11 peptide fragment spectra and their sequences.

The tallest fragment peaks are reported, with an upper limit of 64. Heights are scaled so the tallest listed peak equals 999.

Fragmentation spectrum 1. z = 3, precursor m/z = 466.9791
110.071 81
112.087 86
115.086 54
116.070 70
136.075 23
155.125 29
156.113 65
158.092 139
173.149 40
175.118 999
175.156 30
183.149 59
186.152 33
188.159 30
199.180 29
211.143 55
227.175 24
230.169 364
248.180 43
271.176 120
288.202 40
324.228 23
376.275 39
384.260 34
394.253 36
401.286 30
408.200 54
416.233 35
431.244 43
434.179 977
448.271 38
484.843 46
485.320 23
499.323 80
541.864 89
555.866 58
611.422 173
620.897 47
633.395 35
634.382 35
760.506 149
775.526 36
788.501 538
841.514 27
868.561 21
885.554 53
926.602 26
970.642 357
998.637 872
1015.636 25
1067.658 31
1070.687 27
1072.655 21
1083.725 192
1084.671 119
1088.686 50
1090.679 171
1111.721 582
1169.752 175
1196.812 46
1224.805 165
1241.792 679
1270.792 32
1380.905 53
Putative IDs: {"[TMT6plex]-SNK[TMT6plex]PLLLR": "confident, 99%"}
Calculated mass: 1397.9124 Da
Bond coverage: 7 of 7
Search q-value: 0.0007
Fragment ions:
110.071 81 ?
112.087 86 immonium R-NH3
115.086 54 ?
116.070 70 ?
136.075 23 ?
155.125 29 ?
156.113 65 ?
158.092 139 y1-NH3
173.149 40 ?
175.118 999 y1
175.156 30 ?
183.149 59 int(PL-CO)
186.152 33 ?
188.159 30 ?
199.180 29 int(LL-CO)
211.143 55 int(PL)
227.175 24 int(LL)
230.169 364 whole tag
248.180 43 ?
271.176 120 y2-NH3
288.202 40 y2
324.228 23 int(PLL)
376.275 39 ?
384.260 34 y3-NH3
394.253 36 ?
401.286 30 y3
408.200 54 ?
416.233 35 ?
431.244 43 b2
434.179 977 ?
448.271 38 ?
484.843 46 y6(2+)
485.320 23 ?
499.323 80 ?
541.864 89 y7(2+)
555.866 58 ?
611.422 173 y5
620.897 47 ?
633.395 35 ?
634.382 35 ?
760.506 149 a3
775.526 36 ?
788.501 538 b3
841.514 27 ?
868.561 21 ?
885.554 53 b4
926.602 26 ?
970.642 357 a5
998.637 872 b5
1015.636 25 ?
1067.658 31 ?
1070.687 27 ?
1072.655 21 ?
1083.725 192 a6
1084.671 119 ?
1088.686 50 ?
1090.679 171 ?
1111.721 582 b6
1169.752 175 ?
1196.812 46 a7
1224.805 165 b7
1241.792 679 ?
1270.792 32 ?
1380.905 53 ?

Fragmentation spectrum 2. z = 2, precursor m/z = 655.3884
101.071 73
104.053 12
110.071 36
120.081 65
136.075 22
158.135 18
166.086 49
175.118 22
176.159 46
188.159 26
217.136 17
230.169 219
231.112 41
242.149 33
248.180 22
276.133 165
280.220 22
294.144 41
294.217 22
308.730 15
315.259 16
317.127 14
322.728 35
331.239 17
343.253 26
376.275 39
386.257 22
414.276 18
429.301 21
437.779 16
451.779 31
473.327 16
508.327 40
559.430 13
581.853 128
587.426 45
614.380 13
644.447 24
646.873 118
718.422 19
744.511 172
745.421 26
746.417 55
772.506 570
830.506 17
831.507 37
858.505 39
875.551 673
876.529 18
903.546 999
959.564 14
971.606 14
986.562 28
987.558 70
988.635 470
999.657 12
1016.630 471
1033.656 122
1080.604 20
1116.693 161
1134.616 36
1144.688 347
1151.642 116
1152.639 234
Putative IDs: {"[TMT6plex]-K[TMT6plex]GQMIQF": "confident, 98%"}
Calculated mass: 1308.7630 Da
Bond coverage: 6 of 6
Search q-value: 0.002
Fragment ions:
101.071 73 immonium Q
104.053 12 immonium M
110.071 36 ?
120.081 65 immonium F
136.075 22 ?
158.135 18 ?
166.086 49 y1
175.118 22 ?
176.159 46 ?
188.159 26 ?
217.136 17 ?
230.169 219 whole tag
231.112 41 ?
242.149 33 int(IQ)
248.180 22 ?
276.133 165 y2-H2O
280.220 22 ?
294.144 41 y2
294.217 22 ?
308.730 15 ?
315.259 16 ?
317.127 14 int(GQM)
322.728 35 ?
331.239 17 ?
343.253 26 ?
376.275 39 ?
386.257 22 ?
414.276 18 ?
429.301 21 ?
437.779 16 ?
451.779 31 ?
473.327 16 ?
508.327 40 ?
559.430 13 a1
581.853 128 ?
587.426 45 b1
614.380 13 ?
644.447 24 b2
646.873 118 precursor-NH3(2+)
718.422 19 ?
744.511 172 a3
745.421 26 ?
746.417 55 ?
772.506 570 b3
830.506 17 ?
831.507 37 ?
858.505 39 ?
875.551 673 a4
876.529 18 ?
903.546 999 b4
959.564 14 ?
971.606 14 ?
986.562 28 ?
987.558 70 ?
988.635 470 a5
999.657 12 ?
1016.630 471 b5
1033.656 122 ?
1080.604 20 ?
1116.693 161 a6
1134.616 36 ?
1144.688 347 b6
1151.642 116 ?
1152.639 234 ?

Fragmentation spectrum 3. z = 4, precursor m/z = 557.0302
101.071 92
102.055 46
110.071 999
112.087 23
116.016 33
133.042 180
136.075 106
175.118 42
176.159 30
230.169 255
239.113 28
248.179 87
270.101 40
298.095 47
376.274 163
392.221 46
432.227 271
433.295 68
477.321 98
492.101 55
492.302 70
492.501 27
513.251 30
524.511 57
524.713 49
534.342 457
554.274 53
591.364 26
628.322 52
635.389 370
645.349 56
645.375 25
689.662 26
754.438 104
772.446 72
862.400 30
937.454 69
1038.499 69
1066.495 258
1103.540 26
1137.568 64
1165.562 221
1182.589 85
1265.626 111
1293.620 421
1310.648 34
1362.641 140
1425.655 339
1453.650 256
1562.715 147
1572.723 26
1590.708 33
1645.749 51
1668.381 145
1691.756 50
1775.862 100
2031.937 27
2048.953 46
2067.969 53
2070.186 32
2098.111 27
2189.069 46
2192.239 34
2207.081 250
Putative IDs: {"[TMT6plex]-SDGRYEEVQC[Carbamidomethyl]HTGTK[TMT6plex]": "confident, 99%"}
Calculated mass: 2224.0948 Da
Bond coverage: 11 of 14
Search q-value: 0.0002
Fragment ions:
101.071 92 immonium Q
102.055 46 immonium E
110.071 999 immonium H
112.087 23 immonium R-NH3
116.016 33 ?
133.042 180 immonium C(cam)
136.075 106 immonium Y
175.118 42 ?
176.159 30 ?
230.169 255 whole tag
239.113 28 int(HT)
248.179 87 ?
270.101 40 int(C[Carbamidomethyl]H-CO)
298.095 47 int(C[Carbamidomethyl]H)
376.274 163 y1
392.221 46 ?
432.227 271 b2
433.295 68 ?
477.321 98 y2
492.101 55 ?
492.302 70 ?
492.501 27 ?
513.251 30 ?
524.511 57 ?
524.713 49 ?
534.342 457 y3
554.274 53 ?
591.364 26 ?
628.322 52 b4-NH3
635.389 370 y4
645.349 56 b4
645.375 25 ?
689.662 26 ?
754.438 104 y5-H2O
772.446 72 y5
862.400 30 ?
937.454 69 b6
1038.499 69 a7
1066.495 258 b7
1103.540 26 ?
1137.568 64 a8
1165.562 221 b8
1182.589 85 ?
1265.626 111 a9
1293.620 421 b9
1310.648 34 ?
1362.641 140 ?
1425.655 339 a10
1453.650 256 b10
1562.715 147 a11
1572.723 26 ?
1590.708 33 b11
1645.749 51 ?
1668.381 145 ?
1691.756 50 b12
1775.862 100 y13-H2O
2031.937 27 ?
2048.953 46 ?
2067.969 53 ?
2070.186 32 ?
2098.111 27 ?
2189.069 46 ?
2192.239 34 ?
2207.081 250 ?

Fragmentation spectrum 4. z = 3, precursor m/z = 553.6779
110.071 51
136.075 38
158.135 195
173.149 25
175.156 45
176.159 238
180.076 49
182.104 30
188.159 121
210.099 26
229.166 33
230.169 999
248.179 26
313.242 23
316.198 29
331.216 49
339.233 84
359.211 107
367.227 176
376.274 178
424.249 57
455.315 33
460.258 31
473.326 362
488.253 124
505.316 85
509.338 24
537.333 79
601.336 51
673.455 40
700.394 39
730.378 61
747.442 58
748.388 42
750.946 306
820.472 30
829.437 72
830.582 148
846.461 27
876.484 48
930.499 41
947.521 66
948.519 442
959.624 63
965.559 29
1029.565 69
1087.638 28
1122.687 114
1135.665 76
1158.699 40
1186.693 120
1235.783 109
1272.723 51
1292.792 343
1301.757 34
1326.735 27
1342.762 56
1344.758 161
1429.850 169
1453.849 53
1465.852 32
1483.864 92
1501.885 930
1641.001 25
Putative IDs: {"[TMT6plex]-HGLYEK[TMT6plex]PK[TMT6plex]": "confident, 99%"}
Calculated mass: 1658.0124 Da
Bond coverage: 7 of 7
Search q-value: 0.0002
Fragment ions:
110.071 51 immonium H
136.075 38 immonium Y
158.135 195 ?
173.149 25 ?
175.156 45 ?
176.159 238 ?
180.076 49 ?
182.104 30 ?
188.159 121 ?
210.099 26 ?
229.166 33 ?
230.169 999 whole tag
248.179 26 ?
313.242 23 ?
316.198 29 ?
331.216 49 ?
339.233 84 a1
359.211 107 ?
367.227 176 b1
376.274 178 y1
424.249 57 b2
455.315 33 y2-H2O
460.258 31 ?
473.326 362 y2
488.253 124 ?
505.316 85 ?
509.338 24 a3
537.333 79 b3
601.336 51 ?
673.455 40 ?
700.394 39 b4
730.378 61 ?
747.442 58 ?
748.388 42 ?
750.946 306 ?
820.472 30 ?
829.437 72 b5
830.582 148 y3
846.461 27 ?
876.484 48 ?
930.499 41 ?
947.521 66 ?
948.519 442 ?
959.624 63 y4
965.559 29 ?
1029.565 69 ?
1087.638 28 ?
1122.687 114 y5
1135.665 76 ?
1158.699 40 a6
1186.693 120 b6
1235.783 109 ?
1272.723 51 ?
1292.792 343 y7
1301.757 34 ?
1326.735 27 ?
1342.762 56 ?
1344.758 161 ?
1429.850 169 ?
1453.849 53 ?
1465.852 32 ?
1483.864 92 ?
1501.885 930 ?
1641.001 25 ?

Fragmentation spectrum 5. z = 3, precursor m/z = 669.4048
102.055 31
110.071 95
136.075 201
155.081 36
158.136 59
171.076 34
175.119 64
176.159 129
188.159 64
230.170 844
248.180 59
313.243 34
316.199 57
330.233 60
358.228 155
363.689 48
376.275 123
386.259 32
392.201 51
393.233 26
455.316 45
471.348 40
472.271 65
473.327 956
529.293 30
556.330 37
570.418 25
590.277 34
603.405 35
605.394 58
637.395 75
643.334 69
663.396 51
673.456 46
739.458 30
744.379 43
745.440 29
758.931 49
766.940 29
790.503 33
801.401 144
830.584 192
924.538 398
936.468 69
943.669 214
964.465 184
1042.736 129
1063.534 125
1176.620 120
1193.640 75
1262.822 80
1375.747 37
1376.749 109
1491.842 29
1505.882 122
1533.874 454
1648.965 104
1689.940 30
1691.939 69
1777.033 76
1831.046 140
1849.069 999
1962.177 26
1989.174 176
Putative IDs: {"[TMT6plex]-QNGNTGYVLK[TMT6plex]PK[TMT6plex]": "confident, 99%"}
Calculated mass: 2005.1929 Da
Bond coverage: 11 of 11
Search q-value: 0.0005
Fragment ions:
102.055 31 ?
110.071 95 ?
136.075 201 immonium Y
155.081 36 ?
158.136 59 ?
171.076 34 ?
175.119 64 ?
176.159 129 ?
188.159 64 ?
230.170 844 whole tag
248.180 59 ?
313.243 34 ?
316.199 57 ?
330.233 60 a1
358.228 155 b1
363.689 48 ?
376.275 123 y1
386.259 32 ?
392.201 51 ?
393.233 26 ?
455.316 45 y2-H2O
471.348 40 int(LK[TMT6plex])
472.271 65 b2
473.327 956 y2
529.293 30 b3
556.330 37 ?
570.418 25 int(VLK[TMT6plex])
590.277 34 ?
603.405 35 y6(2+)
605.394 58 ?
637.395 75 ?
643.334 69 b4
663.396 51 precursor-H2O(3+)
673.456 46 ?
739.458 30 y9(2+)
744.379 43 b5
745.440 29 ?
758.931 49 b10-NH3(2+)
766.940 29 ?
790.503 33 ?
801.401 144 b6
830.584 192 y3
924.538 398 ?
936.468 69 a7
943.669 214 y4
964.465 184 b7
1042.736 129 y5
1063.534 125 b8
1176.620 120 b9
1193.640 75 ?
1262.822 80 y7
1375.747 37 ?
1376.749 109 ?
1491.842 29 ?
1505.882 122 a10
1533.874 454 b10
1648.965 104 y11
1689.940 30 ?
1691.939 69 ?
1777.033 76 ?
1831.046 140 ?
1849.069 999 ?
1962.177 26 ?
1989.174 176 ?

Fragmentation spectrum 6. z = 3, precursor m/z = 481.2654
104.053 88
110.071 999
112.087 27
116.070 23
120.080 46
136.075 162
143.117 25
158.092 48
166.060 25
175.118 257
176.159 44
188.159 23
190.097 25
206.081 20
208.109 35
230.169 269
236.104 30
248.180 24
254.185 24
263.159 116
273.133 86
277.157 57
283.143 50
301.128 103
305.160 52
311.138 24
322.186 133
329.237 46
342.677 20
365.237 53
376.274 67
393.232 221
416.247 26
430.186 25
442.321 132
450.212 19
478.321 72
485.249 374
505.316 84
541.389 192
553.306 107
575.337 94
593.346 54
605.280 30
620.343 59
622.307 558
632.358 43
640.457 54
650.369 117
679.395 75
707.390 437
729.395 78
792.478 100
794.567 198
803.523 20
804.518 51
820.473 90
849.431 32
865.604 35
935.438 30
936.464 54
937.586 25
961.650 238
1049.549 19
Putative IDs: {"[TMT6plex]-YISGGIHYFR": "confident, 99%"}
Calculated mass: 1440.7717 Da
Bond coverage: 9 of 9
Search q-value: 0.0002
Fragment ions:
104.053 88 ?
110.071 999 immonium H
112.087 27 immonium R-NH3
116.070 23 ?
120.080 46 immonium F
136.075 162 immonium Y
143.117 25 ?
158.092 48 y1-NH3
166.060 25 ?
175.118 257 y1
176.159 44 ?
188.159 23 ?
190.097 25 ?
206.081 20 ?
208.109 35 ?
230.169 269 whole tag
236.104 30 ?
248.180 24 ?
254.185 24 ?
263.159 116 ?
273.133 86 int(HY-CO)
277.157 57 ?
283.143 50 int(YF-CO)
301.128 103 int(HY)
305.160 52 y2-NH3
311.138 24 int(YF)
322.186 133 y2
329.237 46 ?
342.677 20 ?
365.237 53 a1
376.274 67 ?
393.232 221 b1
416.247 26 ?
430.186 25 ?
442.321 132 ?
450.212 19 ?
478.321 72 a2
485.249 374 y3
505.316 84 ?
541.389 192 ?
553.306 107 ?
575.337 94 b3-H2O
593.346 54 b3
605.280 30 y4-NH3
620.343 59 ?
622.307 558 y4
632.358 43 b4-H2O
640.457 54 ?
650.369 117 b4
679.395 75 a5
707.390 437 b5
729.395 78 ?
792.478 100 a6
794.567 198 ?
803.523 20 ?
804.518 51 ?
820.473 90 b6
849.431 32 y7
865.604 35 ?
935.438 30 ?
936.464 54 y8
937.586 25 ?
961.650 238 ?
1049.549 19 y9

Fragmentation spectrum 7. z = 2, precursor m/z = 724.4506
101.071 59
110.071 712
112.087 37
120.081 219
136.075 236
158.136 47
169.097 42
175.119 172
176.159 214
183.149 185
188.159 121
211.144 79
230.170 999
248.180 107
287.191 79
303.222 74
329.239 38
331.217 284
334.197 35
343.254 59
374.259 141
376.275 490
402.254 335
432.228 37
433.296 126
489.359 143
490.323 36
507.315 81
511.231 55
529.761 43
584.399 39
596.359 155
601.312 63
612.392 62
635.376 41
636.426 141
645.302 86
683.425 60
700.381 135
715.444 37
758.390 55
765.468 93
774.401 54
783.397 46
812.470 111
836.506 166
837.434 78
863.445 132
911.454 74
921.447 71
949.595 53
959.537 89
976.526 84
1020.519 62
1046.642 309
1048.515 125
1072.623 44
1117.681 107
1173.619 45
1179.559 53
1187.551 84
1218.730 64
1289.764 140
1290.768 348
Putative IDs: {"[TMT6plex]-TAPIAEFLK[TMT6plex]": "confident, 99%"}
Calculated mass: 1446.8852 Da
Bond coverage: 8 of 8
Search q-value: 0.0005
Fragment ions:
101.071 59 ?
110.071 712 ?
112.087 37 ?
120.081 219 immonium F
136.075 236 ?
158.136 47 ?
169.097 42 ?
175.119 172 ?
176.159 214 ?
183.149 185 ?
188.159 121 ?
211.144 79 ?
230.170 999 whole tag
248.180 107 ?
287.191 79 ?
303.222 74 a1
329.239 38 ?
331.217 284 b1
334.197 35 ?
343.254 59 ?
374.259 141 a2
376.275 490 y1
402.254 335 b2
432.228 37 ?
433.296 126 ?
489.359 143 y2
490.323 36 ?
507.315 81 ?
511.231 55 ?
529.761 43 ?
584.399 39 a4
596.359 155 ?
601.312 63 ?
612.392 62 b4
635.376 41 ?
636.426 141 y3
645.302 86 ?
683.425 60 b5
700.381 135 ?
715.444 37 precursor-H2O(2+)
758.390 55 ?
765.468 93 y4
774.401 54 ?
783.397 46 ?
812.470 111 b6
836.506 166 y5
837.434 78 ?
863.445 132 ?
911.454 74 ?
921.447 71 ?
949.595 53 y6
959.537 89 b7
976.526 84 ?
1020.519 62 ?
1046.642 309 y7
1048.515 125 ?
1072.623 44 b8
1117.681 107 y8
1173.619 45 ?
1179.559 53 ?
1187.551 84 ?
1218.730 64 ?
1289.764 140 ?
1290.768 348 ?

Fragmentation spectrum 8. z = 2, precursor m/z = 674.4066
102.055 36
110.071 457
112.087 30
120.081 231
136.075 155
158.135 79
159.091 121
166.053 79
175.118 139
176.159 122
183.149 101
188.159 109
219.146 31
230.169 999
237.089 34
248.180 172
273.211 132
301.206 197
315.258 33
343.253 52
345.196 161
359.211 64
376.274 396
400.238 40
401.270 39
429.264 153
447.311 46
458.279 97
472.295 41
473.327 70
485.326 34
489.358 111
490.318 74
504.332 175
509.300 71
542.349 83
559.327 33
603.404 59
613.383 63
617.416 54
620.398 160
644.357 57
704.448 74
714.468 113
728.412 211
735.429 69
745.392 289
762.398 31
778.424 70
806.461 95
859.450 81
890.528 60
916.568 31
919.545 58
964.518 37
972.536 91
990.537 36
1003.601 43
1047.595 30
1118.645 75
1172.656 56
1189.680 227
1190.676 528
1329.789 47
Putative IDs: {"[TMT6plex]-AQLADMLK[TMT6plex]": "confident, 99%"}
Calculated mass: 1346.7998 Da
Bond coverage: 7 of 7
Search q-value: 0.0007
Fragment ions:
102.055 36 ?
110.071 457 ?
112.087 30 ?
120.081 231 ?
136.075 155 ?
158.135 79 ?
159.091 121 ?
166.053 79 ?
175.118 139 ?
176.159 122 ?
183.149 101 ?
188.159 109 ?
219.146 31 ?
230.169 999 whole tag
237.089 34 ?
248.180 172 ?
273.211 132 a1
301.206 197 b1
315.258 33 ?
343.253 52 ?
345.196 161 ?
359.211 64 y4-H2O(2+)
376.274 396 y1
400.238 40 ?
401.270 39 a2
429.264 153 b2
447.311 46 ?
458.279 97 ?
472.295 41 ?
473.327 70 ?
485.326 34 ?
489.358 111 y2
490.318 74 ?
504.332 175 ?
509.300 71 ?
542.349 83 b3
559.327 33 ?
603.404 59 ?
613.383 63 b4
617.416 54 ?
620.398 160 y3
644.357 57 ?
704.448 74 ?
714.468 113 ?
728.412 211 b5
735.429 69 y4
745.392 289 ?
762.398 31 ?
778.424 70 ?
806.461 95 y5
859.450 81 b6
890.528 60 ?
916.568 31 ?
919.545 58 y6
964.518 37 ?
972.536 91 b7
990.537 36 ?
1003.601 43 ?
1047.595 30 y7
1118.645 75 ?
1172.656 56 ?
1189.680 227 ?
1190.676 528 ?
1329.789 47 ?

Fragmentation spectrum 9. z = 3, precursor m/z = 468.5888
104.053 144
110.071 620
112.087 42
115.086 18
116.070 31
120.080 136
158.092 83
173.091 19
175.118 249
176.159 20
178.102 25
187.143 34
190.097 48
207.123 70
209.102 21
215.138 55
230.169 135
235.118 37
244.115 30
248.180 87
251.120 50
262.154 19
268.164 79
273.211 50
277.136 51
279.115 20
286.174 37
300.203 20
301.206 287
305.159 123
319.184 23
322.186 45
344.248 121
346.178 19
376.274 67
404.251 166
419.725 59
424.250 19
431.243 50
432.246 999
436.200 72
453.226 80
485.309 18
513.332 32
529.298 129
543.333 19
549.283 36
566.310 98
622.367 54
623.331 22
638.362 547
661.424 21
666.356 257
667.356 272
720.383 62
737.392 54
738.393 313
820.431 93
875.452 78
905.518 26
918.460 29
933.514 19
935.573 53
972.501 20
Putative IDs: {"[TMT6plex]-AMPHATLMFR": "confident, 99%"}
Calculated mass: 1402.7416 Da
Bond coverage: 9 of 9
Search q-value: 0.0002
Fragment ions:
104.053 144 immonium M
110.071 620 immonium H
112.087 42 immonium R-NH3
115.086 18 ?
116.070 31 ?
120.080 136 immonium F
158.092 83 y1-NH3
173.091 19 int(AT)
175.118 249 y1
176.159 20 ?
178.102 25 ?
187.143 34 int(TL-CO)
190.097 48 ?
207.123 70 int(PH-CO)
209.102 21 int(HA)
215.138 55 int(TL)
230.169 135 whole tag
235.118 37 int(PH)
244.115 30 ?
248.180 87 ?
251.120 50 int(MF-CO)
262.154 19 ?
268.164 79 int(ATL-H2O)
273.211 50 a1
277.136 51 ?
279.115 20 int(MF)
286.174 37 int(ATL)
300.203 20 ?
301.206 287 b1
305.159 123 y2-NH3
319.184 23 ?
322.186 45 y2
344.248 121 ?
346.178 19 int(TLM)
376.274 67 ?
404.251 166 a2
419.725 59 b6(2+)
424.250 19 ?
431.243 50 ?
432.246 999 b2
436.200 72 y3-NH3
453.226 80 y3
485.309 18 ?
513.332 32 ?
529.298 129 b3
543.333 19 ?
549.283 36 y4-NH3
566.310 98 y4
622.367 54 ?
623.331 22 ?
638.362 547 a4
661.424 21 ?
666.356 257 b4
667.356 272 y5
720.383 62 y6-H2O
737.392 54 b5
738.393 313 y6
820.431 93 b6-H2O
875.452 78 y7
905.518 26 ?
918.460 29 ?
933.514 19 b7-H2O
935.573 53 ?
972.501 20 y8

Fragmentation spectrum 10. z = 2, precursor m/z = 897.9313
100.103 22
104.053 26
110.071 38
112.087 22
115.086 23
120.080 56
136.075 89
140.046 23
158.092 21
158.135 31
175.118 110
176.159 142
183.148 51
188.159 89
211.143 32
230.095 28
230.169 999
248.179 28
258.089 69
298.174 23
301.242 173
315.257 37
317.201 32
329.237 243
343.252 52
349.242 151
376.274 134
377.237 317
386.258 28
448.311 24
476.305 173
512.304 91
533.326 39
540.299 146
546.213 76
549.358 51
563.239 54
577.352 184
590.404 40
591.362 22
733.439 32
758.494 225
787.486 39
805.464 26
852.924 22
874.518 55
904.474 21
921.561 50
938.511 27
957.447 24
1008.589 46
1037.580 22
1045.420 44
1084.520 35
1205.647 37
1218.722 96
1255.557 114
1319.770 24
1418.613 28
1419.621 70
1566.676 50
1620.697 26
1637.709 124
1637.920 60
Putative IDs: {"[TMT6plex]-FYPITSMYPC[Carbamidomethyl]MR": "confident, 99%"}
Calculated mass: 1793.8506 Da
Bond coverage: 6 of 11
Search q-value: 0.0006
Fragment ions:
100.103 22 ?
104.053 26 immonium M
110.071 38 ?
112.087 22 immonium R-NH3
115.086 23 ?
120.080 56 immonium F
136.075 89 immonium Y
140.046 23 ?
158.092 21 y1-NH3
158.135 31 ?
175.118 110 y1
176.159 142 ?
183.148 51 ?
188.159 89 ?
211.143 32 ?
230.095 28 ?
230.169 999 whole tag
248.179 28 ?
258.089 69 ?
298.174 23 ?
301.242 173 ?
315.257 37 ?
317.201 32 ?
329.237 243 ?
343.252 52 ?
349.242 151 a1
376.274 134 ?
377.237 317 b1
386.258 28 ?
448.311 24 ?
476.305 173 ?
512.304 91 a2
533.326 39 ?
540.299 146 b2
546.213 76 y4-NH3
549.358 51 ?
563.239 54 y4
577.352 184 ?
590.404 40 ?
591.362 22 ?
733.439 32 ?
758.494 225 ?
787.486 39 ?
805.464 26 ?
852.924 22 ?
874.518 55 ?
904.474 21 ?
921.561 50 ?
938.511 27 b6
957.447 24 ?
1008.589 46 ?
1037.580 22 ?
1045.420 44 y8
1084.520 35 ?
1205.647 37 ?
1218.722 96 ?
1255.557 114 y10
1319.770 24 ?
1418.613 28 y11
1419.621 70 ?
1566.676 50 ?
1620.697 26 ?
1637.709 124 ?
1637.920 60 ?

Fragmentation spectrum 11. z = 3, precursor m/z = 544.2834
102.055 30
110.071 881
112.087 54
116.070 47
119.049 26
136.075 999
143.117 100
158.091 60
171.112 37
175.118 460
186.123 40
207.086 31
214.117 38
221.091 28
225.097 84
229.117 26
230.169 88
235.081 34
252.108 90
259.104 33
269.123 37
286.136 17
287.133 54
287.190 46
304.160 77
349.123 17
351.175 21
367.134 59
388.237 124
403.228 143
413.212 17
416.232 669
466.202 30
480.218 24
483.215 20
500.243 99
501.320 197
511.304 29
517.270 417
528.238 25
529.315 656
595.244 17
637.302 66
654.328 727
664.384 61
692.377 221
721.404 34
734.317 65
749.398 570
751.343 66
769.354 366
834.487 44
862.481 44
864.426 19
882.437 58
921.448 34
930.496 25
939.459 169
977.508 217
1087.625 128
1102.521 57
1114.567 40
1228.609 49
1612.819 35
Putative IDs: {"[TMT6plex]-GEIYGIDHNVER": "confident, 99%"}
Calculated mass: 1629.8314 Da
Bond coverage: 11 of 11
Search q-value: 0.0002
Fragment ions:
102.055 30 immonium E
110.071 881 immonium H
112.087 54 immonium R-NH3
116.070 47 ?
119.049 26 ?
136.075 999 immonium Y
143.117 100 int(GI-CO)
158.091 60 y1-NH3
171.112 37 int(GI)
175.118 460 y1
186.123 40 int(NV-CO)
207.086 31 ?
214.117 38 int(NV)
221.091 28 int(YG)
225.097 84 ?
229.117 26 int(ID)
230.169 88 whole tag
235.081 34 ?
252.108 90 int(HN)
259.104 33 ?
269.123 37 ?
286.136 17 int(GID)
287.133 54 y2-NH3
287.190 46 b1
304.160 77 y2
349.123 17 ?
351.175 21 int(HNV)
367.134 59 int(DHN)
388.237 124 a2
403.228 143 y3
413.212 17 ?
416.232 669 b2
466.202 30 int(DHNV)
480.218 24 int(IDHN)
483.215 20 ?
500.243 99 y4-NH3
501.320 197 a3
511.304 29 b3-H2O
517.270 417 y4
528.238 25 ?
529.315 656 b3
595.244 17 ?
637.302 66 y5-NH3
654.328 727 y5
664.384 61 a4
692.377 221 b4
721.404 34 a5
734.317 65 ?
749.398 570 b5
751.343 66 y6-H2O
769.354 366 y6
834.487 44 a6
862.481 44 b6
864.426 19 y7-H2O
882.437 58 y7
921.448 34 y8-H2O
930.496 25 ?
939.459 169 y8
977.508 217 b7
1087.625 128 ?
1102.521 57 y9
1114.567 40 b8
1228.609 49 b9
1612.819 35 ?

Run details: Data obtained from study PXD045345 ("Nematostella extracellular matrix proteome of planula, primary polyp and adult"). Sample species: Nematostella vectensis. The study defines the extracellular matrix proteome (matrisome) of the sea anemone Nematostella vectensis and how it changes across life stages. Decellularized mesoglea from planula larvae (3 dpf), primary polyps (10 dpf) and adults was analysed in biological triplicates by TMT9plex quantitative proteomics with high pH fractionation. Protease for the digest: trypsin. Run on Q Exactive.